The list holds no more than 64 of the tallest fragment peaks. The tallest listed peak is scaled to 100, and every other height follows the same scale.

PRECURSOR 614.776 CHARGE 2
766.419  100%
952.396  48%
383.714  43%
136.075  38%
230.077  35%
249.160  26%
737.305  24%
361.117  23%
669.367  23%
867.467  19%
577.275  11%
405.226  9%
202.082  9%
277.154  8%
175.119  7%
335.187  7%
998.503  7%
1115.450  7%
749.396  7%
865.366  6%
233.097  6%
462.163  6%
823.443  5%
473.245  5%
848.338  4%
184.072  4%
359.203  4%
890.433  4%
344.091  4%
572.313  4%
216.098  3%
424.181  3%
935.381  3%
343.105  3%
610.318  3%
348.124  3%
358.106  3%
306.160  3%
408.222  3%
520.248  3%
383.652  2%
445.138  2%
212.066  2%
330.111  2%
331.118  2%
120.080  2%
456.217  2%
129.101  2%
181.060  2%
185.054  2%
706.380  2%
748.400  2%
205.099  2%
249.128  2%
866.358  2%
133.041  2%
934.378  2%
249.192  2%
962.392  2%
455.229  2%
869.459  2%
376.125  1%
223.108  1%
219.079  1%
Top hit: LYSQC(cam)GDVMR (confidence 99%)
Calculated monoisotopic mass: 1227.5376 Da
Explained intensity: 36%
Bonds covered: 9 of 9
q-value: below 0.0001
Precursor neutral mass: 1227.537 Da
Cleavage: one end was not made by the enzyme
Annotated peaks:
mz,ion
175.119,y1
306.160,y2
405.226,y3
520.248,y4
577.275,y5
737.305,y6
865.366,y7
952.396,y8
1115.450,y9
277.154,b2
848.338,y7-NH3
424.181,y7-H2O 2+
934.378,y8-H2O
935.381,y8-NH3
249.160,a2
376.125,int. SQC(cam)
133.041,imm C(cam)
136.075,imm Y

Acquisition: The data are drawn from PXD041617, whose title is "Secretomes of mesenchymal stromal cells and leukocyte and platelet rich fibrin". The sample was obtained from Homo sapiens. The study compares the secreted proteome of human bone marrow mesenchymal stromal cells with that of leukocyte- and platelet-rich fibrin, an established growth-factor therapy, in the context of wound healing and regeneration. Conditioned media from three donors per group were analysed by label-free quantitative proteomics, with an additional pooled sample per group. The sample: material: L-PRF conditioned medium; extract: conditioned medium, 3 kDa ultrafiltration. The proteins underwent trypsin digestion. Mass spectrometer: LTQ Orbitrap Elite. Fragmentation method: HCD.